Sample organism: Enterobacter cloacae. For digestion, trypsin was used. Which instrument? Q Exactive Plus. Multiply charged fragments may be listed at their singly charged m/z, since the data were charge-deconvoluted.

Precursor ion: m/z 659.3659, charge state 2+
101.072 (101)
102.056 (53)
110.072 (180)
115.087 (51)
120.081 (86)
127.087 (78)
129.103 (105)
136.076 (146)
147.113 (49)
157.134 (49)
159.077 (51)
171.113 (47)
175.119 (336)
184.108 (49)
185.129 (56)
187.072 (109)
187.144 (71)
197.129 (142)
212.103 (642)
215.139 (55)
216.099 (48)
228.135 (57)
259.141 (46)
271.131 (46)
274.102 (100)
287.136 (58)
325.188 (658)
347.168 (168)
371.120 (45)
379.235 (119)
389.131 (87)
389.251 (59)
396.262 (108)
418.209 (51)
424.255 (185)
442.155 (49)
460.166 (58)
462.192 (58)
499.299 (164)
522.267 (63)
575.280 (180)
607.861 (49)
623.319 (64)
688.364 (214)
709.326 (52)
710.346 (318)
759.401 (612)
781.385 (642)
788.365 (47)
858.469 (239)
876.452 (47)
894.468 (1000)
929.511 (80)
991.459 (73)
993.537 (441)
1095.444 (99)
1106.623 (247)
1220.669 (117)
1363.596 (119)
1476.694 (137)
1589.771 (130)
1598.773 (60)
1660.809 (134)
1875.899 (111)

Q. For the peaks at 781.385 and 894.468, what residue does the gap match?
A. Observed 113.083, residue mass 113.084, matched to leucine or isoleucine (L/I).

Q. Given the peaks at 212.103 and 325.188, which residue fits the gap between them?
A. Subtraction gives 113.085, which matches the residue mass of leucine or isoleucine (L/I) (113.084).

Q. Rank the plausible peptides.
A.
* PNLVLASTSPYR 90%

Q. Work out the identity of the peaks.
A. [(894.468, "y8"), (325.188, "b3"), (212.103, "b2"), (781.385, "y7"), (993.537, "y9"), (175.119, "y1"), (710.346, "y6"), (1106.623, "y10"), (424.255, "b4"), (347.168, "y6-NH3^2"), (136.076, "imm(Y)"), (1220.669, "y11"), (396.262, "a4"), (623.319, "y5"), (522.267, "y4"), (228.135, "internal NL"), (185.129, "internal LA"), (159.077, "internal AS"), (418.209, "y3-NH3"), (184.108, "a2"), (157.134, "internal LA-CO"), (876.452, "y8-H2O")]

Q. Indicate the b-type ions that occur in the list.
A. b2, b3 and b4.

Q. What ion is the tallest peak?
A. m/z: 894.468 | Ion: y8 | Description: the last 8 residues (LASTSPYR), charge 1+

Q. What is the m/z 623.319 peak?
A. The m/z 623.319 peak is y5, meaning the last 5 residues (TSPYR), charge 1+.

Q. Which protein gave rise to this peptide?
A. 7-methyl-GTP pyrophosphatase (TUM16652_06160, A0ABD0BL15), residues 2 to 13; number of other genes with the same peptide: 9.